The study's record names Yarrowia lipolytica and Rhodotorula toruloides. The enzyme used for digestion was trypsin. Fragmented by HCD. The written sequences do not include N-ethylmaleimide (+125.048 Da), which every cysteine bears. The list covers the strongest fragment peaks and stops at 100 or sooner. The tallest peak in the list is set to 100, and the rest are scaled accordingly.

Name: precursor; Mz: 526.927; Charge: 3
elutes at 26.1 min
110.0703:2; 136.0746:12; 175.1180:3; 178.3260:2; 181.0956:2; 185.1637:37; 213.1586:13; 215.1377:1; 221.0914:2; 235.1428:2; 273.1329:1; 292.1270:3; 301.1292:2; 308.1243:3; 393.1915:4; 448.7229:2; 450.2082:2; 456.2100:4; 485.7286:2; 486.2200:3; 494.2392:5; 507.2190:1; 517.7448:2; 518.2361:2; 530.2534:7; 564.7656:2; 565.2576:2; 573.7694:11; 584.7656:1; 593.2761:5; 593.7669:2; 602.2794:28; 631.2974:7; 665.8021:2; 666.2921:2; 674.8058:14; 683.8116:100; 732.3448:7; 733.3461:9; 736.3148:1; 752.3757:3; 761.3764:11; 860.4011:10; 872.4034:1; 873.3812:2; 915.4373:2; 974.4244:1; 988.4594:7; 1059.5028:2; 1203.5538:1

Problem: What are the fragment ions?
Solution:
* 175.12 = y1
* 393.19 = y3
* 494.24 = y4
* 631.30 = y5
* 732.34 = y6
* 860.40 = y7
* 988.46 = y8
* 1059.50 = y9
* 530.25 = y9++
* 573.77 = y10++
* 1203.55 = y11
* 602.28 = y11++
* 683.81 = y12++
* 456.21 = y12+++
* 733.35 = y13++
* 213.16 = b2
* 485.73 = y8-H2O++
* 486.22 = y8-NH3++
* 564.77 = y10-H2O++
* 565.26 = y10-NH3++
* 593.28 = y11-H2O++
* 593.77 = y11-NH3++
* 674.81 = y12-H2O++
* 185.16 = a2
* 221.09 = int. YG
* 308.12 = int. YGS
* 110.07 = immonium H
* 136.07 = immonium Y

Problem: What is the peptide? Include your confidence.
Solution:
1. LVYGSAQQTHTSMR (confident, 99%)